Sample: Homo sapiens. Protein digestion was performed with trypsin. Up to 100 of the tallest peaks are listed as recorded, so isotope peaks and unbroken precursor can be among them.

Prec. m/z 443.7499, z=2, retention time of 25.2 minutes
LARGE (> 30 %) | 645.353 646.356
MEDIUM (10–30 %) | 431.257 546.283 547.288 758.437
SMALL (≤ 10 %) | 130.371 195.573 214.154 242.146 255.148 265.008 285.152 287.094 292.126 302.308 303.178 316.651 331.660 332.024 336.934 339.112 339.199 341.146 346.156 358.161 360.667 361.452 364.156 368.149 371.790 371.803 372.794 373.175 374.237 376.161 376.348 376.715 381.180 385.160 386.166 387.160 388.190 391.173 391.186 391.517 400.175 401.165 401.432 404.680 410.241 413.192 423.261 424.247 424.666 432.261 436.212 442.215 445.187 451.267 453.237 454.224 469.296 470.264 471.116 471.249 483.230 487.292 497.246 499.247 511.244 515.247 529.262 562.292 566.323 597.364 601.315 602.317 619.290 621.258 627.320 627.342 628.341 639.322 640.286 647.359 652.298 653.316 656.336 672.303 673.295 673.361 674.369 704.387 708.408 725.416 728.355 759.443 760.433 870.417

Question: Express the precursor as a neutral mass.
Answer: 885.485 Da = 2 × (m/z − 1.00728).

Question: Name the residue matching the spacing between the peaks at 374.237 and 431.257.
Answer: The gap is 57.020, which matches glycine (G), residue mass 57.021.

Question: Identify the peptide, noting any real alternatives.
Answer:
  [+57.0215]-AIVDGNLK (confidence 0.85)

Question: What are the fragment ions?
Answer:
- 374.237: y3
- 431.257: y4
- 546.283: y5
- 645.353: y6
- 758.437: y7
- 242.146: b2
- 529.262: y5-NH3
- 627.342: y6-H2O
- 214.154: a2
- 285.152: int(GNL)
- 287.094: int(DGN)
- 386.166: int(VDGN)
- 432.261: y4 isotope
- 547.288: y5 isotope
- 646.356: y6 isotope
- 647.359: y6 2nd isotope
- 759.443: y7 isotope

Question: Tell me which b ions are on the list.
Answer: b2.